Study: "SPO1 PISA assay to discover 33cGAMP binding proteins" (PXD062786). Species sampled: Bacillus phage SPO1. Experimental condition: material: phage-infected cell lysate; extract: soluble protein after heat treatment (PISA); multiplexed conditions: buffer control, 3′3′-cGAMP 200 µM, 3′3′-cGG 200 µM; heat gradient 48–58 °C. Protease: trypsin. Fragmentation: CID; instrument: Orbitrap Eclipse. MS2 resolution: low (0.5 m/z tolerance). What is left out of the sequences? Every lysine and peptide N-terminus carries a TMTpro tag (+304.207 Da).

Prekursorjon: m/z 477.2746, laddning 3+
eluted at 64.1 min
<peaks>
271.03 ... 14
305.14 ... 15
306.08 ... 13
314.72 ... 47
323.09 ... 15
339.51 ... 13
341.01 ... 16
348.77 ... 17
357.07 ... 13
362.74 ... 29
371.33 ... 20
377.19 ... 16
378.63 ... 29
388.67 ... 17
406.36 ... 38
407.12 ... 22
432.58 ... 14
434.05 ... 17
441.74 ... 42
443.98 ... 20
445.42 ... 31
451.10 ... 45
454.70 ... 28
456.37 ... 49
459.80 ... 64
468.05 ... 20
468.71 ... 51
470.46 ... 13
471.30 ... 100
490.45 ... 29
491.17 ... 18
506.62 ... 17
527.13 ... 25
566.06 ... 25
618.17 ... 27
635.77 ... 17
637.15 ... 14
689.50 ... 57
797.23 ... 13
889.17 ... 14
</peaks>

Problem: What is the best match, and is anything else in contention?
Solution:
1. HVSIAQLSDR | 98%

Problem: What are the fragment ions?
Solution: [(377.19, "y3"), (490.45, "y4"), (689.50, "y6"), (445.42, "y8²⁺"), (314.72, "b3²⁺"), (371.33, "b4²⁺")]

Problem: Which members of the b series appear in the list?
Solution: b3 and b4.

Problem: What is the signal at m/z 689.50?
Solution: What appears at m/z 689.50 is y6, namely the last 6 residues (AQLSDR), charge 1+.

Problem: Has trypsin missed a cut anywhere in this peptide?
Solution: No.